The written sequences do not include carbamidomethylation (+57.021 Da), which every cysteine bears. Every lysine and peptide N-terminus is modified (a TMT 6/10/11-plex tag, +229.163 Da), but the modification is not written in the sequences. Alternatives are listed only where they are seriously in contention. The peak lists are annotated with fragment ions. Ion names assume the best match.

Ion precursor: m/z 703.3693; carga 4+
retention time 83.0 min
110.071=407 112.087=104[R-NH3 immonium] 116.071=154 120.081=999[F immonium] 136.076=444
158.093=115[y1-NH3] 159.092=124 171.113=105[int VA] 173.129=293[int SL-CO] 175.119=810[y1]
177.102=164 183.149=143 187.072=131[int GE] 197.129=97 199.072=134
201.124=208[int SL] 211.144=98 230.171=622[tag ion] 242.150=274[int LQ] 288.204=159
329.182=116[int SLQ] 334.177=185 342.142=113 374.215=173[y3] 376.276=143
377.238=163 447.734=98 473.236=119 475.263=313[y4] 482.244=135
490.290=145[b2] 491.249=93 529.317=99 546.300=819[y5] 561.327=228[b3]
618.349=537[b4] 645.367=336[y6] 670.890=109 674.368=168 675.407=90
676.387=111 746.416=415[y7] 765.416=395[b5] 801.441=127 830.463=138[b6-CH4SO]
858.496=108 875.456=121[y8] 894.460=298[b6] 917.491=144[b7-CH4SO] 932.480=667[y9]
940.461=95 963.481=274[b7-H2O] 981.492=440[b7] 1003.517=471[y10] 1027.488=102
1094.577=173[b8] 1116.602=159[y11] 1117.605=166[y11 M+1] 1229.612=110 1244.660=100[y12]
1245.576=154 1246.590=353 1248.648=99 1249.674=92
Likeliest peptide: M[+15.9949]IAGFESLQSGSIQLAGETVATAQR, 0.99
Modifications: oxidation on M1; Monoisotopic mass: 2809.4483 Da; Precursor mass error: -0.1 ppm; Intensity explained: 68%; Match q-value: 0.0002; Residues the ladder does not order: M1-I2, Q9-I13, A23-Q24

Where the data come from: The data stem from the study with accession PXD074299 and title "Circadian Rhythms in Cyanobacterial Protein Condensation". Sample organism: Synechococcus elongatus PCC 7942 = FACHB-805. Sample details: strain: PCC 7942; time: dawn; extract: soluble supernatant fraction. Protease used: trypsin. Instrument: Orbitrap Fusion Lumos (fragmentation by HCD).